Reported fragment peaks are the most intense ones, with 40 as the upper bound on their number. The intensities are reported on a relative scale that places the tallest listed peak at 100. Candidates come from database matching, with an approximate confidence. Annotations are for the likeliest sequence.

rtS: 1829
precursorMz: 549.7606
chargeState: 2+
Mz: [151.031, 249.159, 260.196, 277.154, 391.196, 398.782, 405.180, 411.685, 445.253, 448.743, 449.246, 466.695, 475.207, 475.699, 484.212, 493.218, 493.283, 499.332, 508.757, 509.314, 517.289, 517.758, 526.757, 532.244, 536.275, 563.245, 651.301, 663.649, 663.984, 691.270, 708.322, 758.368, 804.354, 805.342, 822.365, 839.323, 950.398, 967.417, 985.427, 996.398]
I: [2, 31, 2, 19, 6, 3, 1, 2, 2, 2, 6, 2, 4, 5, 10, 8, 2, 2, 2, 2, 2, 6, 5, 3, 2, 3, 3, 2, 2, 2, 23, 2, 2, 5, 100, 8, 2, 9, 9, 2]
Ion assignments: 260.196 y(2), 536.275 y(4), 651.301 y(5), 708.322 y(6), 822.365 y(7), 411.685 y(7)^2+, 985.427 y(8), 493.218 y(8)^2+, 277.154 b(2), 391.196 b(3), 563.245 b(5), 839.323 b(7), 967.417 b(8), 484.212 b(8)^2+, 758.368 y(7)-CH4SO, 804.354 y(7)-H2O, 805.342 y(7)-NH3, 950.398 b(8)-NH3, 475.207 b(8)-H2O^2+, 475.699 b(8)-NH3^2+, 249.159 a(2), 517.758 precursor-CH4SO^2+, 405.180 internal-M[+15.9949]EK
ID: IYNGDM[+15.9949]EKI
Posterior probability: 99%
Modifications: oxidation on M6
Molecular formula: C47H75N11O17S
Monoisotopic mass: 1097.5063 Da
Precursor mass error: +0.3 ppm
Matched intensity: 86%
Bonds covered: 7 of 8
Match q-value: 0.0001
Protein match: BCL2/adenovirus E1B 19 kDa protein-interacting protein 3 (BNIP3, Q12983)
Location: 38-46
Precursor neutral mass: 1097.507 Da

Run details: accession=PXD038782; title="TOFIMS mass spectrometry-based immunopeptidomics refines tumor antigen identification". Organism: Homo sapiens. Experimental condition: extract: HLA ligand immunoaffinity purification; method: Orbitrap Fusion Lumos DDA. No protease was used to prepare these peptides. Acquired with CID fragmentation.